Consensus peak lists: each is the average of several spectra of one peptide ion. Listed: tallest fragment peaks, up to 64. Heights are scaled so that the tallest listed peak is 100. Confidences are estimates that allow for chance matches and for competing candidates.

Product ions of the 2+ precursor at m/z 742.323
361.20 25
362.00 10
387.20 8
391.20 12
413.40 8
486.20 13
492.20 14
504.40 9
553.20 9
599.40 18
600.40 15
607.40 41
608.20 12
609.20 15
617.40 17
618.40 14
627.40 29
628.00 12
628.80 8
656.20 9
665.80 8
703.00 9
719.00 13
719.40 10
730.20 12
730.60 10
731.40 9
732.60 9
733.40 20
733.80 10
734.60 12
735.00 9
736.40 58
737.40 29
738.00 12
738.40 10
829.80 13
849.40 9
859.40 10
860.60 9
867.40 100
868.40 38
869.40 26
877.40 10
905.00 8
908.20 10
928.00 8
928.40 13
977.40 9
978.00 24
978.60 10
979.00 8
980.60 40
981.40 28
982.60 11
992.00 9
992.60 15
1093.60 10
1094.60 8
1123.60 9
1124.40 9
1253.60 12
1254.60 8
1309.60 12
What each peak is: 361.20 y2 +WR | 492.20 y3 +M | 607.40 y4 +D | 736.40 y5 +E | 867.40 y6 +M | 980.60 y7 +L | 1093.60 y8 +L | 1253.60 y9 +C(+57.02) | 627.40 y9++ | 391.20 b3 +TEC(+57.02) | 504.40 b4 +L | 617.40 b5 +L | 877.40 b7 +ME | 992.60 b8 +D | 1123.60 b9 +M | 1309.60 b10 +W | 719.40 y5-NH3 | 486.20 b4-H2O | 599.40 b5-H2O | 859.40 b7-H2O | 849.40 y6-H2O or a7 | 733.40 precursor-H2O++ | 737.40 y5 isotope | 868.40 y6 isotope | 981.40 y7 isotope | 1094.60 y8 isotope | 1254.60 y9 isotope
Peptide matches:
- TEC(+57.02)LLMEDMWR (0.99)
Mods: carbamidomethylation on C3; Elemental formula: C62H98N16O20S3; Monoisotopic mass: 1482.6305 Da; Share of listed intensity explained: 60%; Bonds covered: 9 of 10

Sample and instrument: Species: Danio rerio. The spectra were recorded with CID fragmentation. Fragment tolerance: 0.5 m/z.